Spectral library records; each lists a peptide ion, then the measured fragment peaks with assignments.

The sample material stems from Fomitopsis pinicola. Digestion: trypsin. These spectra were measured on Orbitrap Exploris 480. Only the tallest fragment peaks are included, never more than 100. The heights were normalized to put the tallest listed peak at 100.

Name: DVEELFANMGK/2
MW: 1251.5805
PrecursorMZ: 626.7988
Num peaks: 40
120.0811 19 imm. F
129.1024 5 y1-H2O+
143.1182 12
145.4772 4
147.1136 4 y1+
171.1126 19
175.1195 13
187.1076 30 a2+
204.1329 4 y2+
215.1030 14 b2+
226.5410 35
230.0780 8
233.1644 5
259.0956 4
261.1592 5
286.1407 15
297.1559 14
315.1655 17
318.1836 6
322.1866 6
325.1548 5
335.1758 6 y3+
343.1625 14
410.2380 6
411.2268 5
423.2388 8
428.2525 17
449.2108 5 y4+
503.2249 4 y5-NH3+
520.2515 13 y5+
537.2821 22
650.3608 45
667.3237 10 y6+
684.9712 4
780.4031 7 y7+
797.4309 100
910.5112 16
967.5328 32
1082.5637 17
1139.5854 37
Reliability: high, 99%

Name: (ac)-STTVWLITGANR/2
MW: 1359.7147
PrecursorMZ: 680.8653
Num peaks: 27
120.0814 21
129.1023 31
136.0756 10
147.1130 8
157.1339 17
174.8196 10
185.1288 16
199.1799 8
201.1254 10 int. TV
226.5319 52
226.5637 100
258.1034 8
277.1171 9
296.1245 26
310.0939 8
314.1345 51 b3-H2O+
332.1449 13 b3+
405.1747 9
413.2040 34 b4-H2O+
417.2238 14 y4+
431.2125 16 b4+
518.2696 24 y5+
631.3518 27 y6+
744.4373 26 y7+
930.5172 81 y8+
932.5020 13
1001.1897 9
Reliability: high, 99%